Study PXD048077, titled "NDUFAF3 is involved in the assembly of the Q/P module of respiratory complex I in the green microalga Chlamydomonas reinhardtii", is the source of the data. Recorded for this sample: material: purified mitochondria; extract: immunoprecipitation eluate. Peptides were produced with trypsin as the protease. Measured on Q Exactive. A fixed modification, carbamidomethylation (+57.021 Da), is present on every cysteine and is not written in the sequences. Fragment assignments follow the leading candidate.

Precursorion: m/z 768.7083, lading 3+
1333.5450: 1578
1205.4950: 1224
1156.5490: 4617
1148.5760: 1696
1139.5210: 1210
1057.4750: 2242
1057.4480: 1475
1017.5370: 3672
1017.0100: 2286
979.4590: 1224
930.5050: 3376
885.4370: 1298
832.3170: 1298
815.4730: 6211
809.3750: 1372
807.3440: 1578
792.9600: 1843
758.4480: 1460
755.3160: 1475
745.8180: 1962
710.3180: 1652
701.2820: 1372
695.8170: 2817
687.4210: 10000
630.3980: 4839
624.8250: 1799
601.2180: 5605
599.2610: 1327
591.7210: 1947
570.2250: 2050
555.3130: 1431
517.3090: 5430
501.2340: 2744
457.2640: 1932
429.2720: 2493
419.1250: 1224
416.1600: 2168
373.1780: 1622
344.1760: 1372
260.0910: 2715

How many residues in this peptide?
It has 23 residues.

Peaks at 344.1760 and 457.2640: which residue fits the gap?
The distance between the peaks is 113.0880, which fits the residue mass of leucine or isoleucine (L/I), 113.0841.

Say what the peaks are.
mz,ion
687.4210,y7
815.4730,y9
517.3090,y5
630.3980,y6
1156.5490,b11
1017.5370,y11
930.5050,y10
260.0910,internal SDG
429.2720,a4
1057.4750,b10
457.2640,b4
1148.5760,y12
758.4480,y8
344.1760,b3
885.4370,b8

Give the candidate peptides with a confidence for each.
ITELPSEDGDVMSDGAGLAVATR, confident

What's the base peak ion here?
Peak m/z 687.4210 -> y7: the last 7 residues (GLAVATR), charge 1+.

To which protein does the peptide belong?
Uncharacterized protein (CHLRE_16g668350v5, A8ISL9), residues 281 to 303.

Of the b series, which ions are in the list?
b3, b4, b8, b10 and b11.